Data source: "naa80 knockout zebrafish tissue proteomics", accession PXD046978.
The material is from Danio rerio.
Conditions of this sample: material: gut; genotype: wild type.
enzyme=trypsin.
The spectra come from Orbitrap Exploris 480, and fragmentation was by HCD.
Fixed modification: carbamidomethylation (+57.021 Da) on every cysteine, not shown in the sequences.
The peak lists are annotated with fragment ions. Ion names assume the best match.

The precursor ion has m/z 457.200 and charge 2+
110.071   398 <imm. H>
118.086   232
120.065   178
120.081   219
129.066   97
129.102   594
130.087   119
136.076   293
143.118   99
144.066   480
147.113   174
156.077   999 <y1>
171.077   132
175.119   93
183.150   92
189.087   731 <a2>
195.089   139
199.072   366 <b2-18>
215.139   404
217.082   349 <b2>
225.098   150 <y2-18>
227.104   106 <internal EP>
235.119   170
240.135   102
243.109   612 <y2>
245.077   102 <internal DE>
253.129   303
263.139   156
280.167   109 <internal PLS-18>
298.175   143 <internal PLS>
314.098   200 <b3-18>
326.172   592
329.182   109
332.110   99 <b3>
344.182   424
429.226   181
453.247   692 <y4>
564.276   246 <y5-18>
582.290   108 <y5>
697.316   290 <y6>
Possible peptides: {"DTDEPLSH": "99%"}
PTMs: none; Matched intensity: 51%; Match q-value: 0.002; Protein: Endoplasmin (hsp90b1, Q7T3L3); Species: Danio rerio; Precursor neutral mass: 912.385 Da; Specificity: one end was not made by the enzyme